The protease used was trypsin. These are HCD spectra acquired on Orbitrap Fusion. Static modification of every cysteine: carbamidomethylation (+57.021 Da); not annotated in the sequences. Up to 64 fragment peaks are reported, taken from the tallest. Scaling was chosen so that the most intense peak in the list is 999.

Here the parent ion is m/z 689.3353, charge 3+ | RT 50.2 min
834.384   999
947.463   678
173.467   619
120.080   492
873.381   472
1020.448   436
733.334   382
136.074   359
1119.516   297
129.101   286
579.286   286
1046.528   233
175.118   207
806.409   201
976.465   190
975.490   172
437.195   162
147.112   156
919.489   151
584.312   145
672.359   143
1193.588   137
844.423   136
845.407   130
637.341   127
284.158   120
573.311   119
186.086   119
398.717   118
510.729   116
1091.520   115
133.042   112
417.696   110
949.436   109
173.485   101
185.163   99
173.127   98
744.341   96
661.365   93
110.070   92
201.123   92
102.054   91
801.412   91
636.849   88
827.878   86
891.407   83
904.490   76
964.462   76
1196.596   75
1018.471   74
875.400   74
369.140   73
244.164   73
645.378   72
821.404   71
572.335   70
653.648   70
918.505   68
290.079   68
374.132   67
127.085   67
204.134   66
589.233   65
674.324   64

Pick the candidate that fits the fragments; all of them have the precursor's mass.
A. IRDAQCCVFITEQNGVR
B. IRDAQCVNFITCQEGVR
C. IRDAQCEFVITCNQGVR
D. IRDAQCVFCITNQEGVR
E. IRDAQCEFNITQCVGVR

Answer: C, IRDAQCEFVITCNQGVR.

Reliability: secure
Annotation:
175.118	y1
573.311	y5
733.334	y6
834.384	y7
417.696	y7(2+)
947.463	y8
1046.528	y9
1193.588	y10
584.312	b5
744.341	b6
873.381	b7
437.195	b7(2+)
1020.448	b8
510.729	b8(2+)
1119.516	b9
127.085	b2-NH3(2+)
1091.520	a9
186.086	int. QG
290.079	int. CE
102.054	Imm-E
120.080	Imm-F
133.042	Imm-C(cam)